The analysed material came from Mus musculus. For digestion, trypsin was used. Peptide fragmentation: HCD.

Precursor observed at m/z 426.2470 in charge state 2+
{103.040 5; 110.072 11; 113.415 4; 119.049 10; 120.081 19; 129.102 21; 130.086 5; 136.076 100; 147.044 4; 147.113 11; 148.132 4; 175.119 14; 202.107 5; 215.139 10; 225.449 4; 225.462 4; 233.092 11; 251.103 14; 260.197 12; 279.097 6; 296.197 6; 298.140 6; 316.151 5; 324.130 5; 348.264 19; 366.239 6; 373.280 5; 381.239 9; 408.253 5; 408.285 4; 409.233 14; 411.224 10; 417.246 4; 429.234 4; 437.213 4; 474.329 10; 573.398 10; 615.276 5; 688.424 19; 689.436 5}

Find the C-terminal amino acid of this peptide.
Lysine (K)

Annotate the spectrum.
* 129.102 = y1-H2O
* 130.086 = y1-NH3
* 136.076 = imm. Y
* 147.113 = y1
* 215.139 = internal-TL
* 251.103 = a2
* 260.197 = y2
* 279.097 = b2
* 298.140 = internal-DVT-H2O
* 316.151 = internal-DVT
* 373.280 = y3
* 417.246 = parent-H2O 2+
* 429.234 = internal-DVTL
* 474.329 = y4
* 573.398 = y5
* 688.424 = y6

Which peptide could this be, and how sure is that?
YDVTLLK (prob. 0.99)

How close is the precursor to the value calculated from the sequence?
Error -0.7 ppm vs. calculated m/z 426.2473.

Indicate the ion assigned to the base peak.
m/z 136.076 is due to imm. Y, that is, the immonium ion of tyrosine.

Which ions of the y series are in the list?
y1, y2, y3, y4, y5 and y6.